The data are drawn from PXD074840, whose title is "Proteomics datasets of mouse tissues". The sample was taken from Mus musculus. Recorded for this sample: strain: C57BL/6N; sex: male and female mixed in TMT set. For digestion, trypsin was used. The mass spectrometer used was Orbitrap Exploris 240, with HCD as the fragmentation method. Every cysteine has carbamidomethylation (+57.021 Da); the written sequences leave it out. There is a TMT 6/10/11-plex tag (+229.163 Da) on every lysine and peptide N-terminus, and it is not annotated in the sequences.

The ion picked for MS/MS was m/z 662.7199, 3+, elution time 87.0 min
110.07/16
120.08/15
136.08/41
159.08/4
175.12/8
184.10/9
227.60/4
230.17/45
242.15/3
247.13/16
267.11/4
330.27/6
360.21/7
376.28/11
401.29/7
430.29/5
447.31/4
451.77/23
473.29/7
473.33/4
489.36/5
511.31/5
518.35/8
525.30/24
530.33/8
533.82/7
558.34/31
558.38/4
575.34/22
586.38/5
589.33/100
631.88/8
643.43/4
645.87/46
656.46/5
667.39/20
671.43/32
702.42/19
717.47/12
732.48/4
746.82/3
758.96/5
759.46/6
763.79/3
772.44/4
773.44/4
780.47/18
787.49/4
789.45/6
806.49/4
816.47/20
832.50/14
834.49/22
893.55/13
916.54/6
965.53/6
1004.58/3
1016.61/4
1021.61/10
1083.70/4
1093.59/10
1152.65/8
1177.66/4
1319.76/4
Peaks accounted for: imm H 110.07, imm Y 136.08, y_1 175.12, cleaved tag 230.17, y_3 401.29, b_2 430.29, y_8++ 511.31, y_4 530.33, b_3 558.34, a_4 643.43, y_5 667.39, b_4 671.43, y_6 780.47, a_5 806.49, b_5 834.49, y_7 893.55, b_6 965.53, y_8-NH3 1004.58, y_8 1021.61, b_7 1093.59, y_9 1152.65, b_9 1319.76
Possible sequences:
* VTQLYMQLLHEIIR, probability 99%
Elemental formula: C88[13C]4H153N22[15N]O23S | Monoisotopic mass: 1985.1335 Da | Error: +2.2 ppm | Intensity explained: 41% | Cleavages seen: 11 of 13 | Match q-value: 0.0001